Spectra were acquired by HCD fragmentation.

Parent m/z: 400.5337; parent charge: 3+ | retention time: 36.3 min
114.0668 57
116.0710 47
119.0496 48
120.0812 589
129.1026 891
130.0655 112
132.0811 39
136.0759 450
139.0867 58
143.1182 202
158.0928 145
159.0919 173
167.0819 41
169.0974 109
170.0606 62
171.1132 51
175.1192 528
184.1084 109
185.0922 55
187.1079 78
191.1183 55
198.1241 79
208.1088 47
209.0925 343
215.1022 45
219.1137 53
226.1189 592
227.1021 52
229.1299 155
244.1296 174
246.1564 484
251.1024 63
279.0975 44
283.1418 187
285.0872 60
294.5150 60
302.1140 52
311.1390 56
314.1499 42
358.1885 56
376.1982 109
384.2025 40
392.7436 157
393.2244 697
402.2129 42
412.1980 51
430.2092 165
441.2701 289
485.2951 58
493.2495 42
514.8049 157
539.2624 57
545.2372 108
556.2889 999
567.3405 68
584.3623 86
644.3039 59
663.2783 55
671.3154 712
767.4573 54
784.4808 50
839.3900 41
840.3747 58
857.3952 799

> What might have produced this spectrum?
* VDKWDYFAR [very strong]

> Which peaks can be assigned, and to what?
mz,ion
175.1192,y1
246.1564,y2
393.2244,y3
556.2889,y4
671.3154,y5
857.3952,y6
493.2495,y7^2+
215.1022,b2
644.3039,b5
158.0928,y1-17
229.1299,y2-17
376.1982,y3-17
539.2624,y4-17
839.3900,y6-18
840.3747,y6-17
187.1079,a2
191.1183,internal FA-28
219.1137,internal FA
244.1296,internal DK
251.1024,internal DY-28
279.0975,internal DY
283.1418,internal YF-28
302.1140,internal WD
311.1390,internal YF
430.2092,internal DKW
545.2372,internal DKWD
120.0812,imm F
136.0759,imm Y
159.0919,imm W

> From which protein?
Deoxynucleoside triphosphate triphosphohydrolase SAMHD1 (SAMHD1, Q9Y3Z3), residues 310 to 318.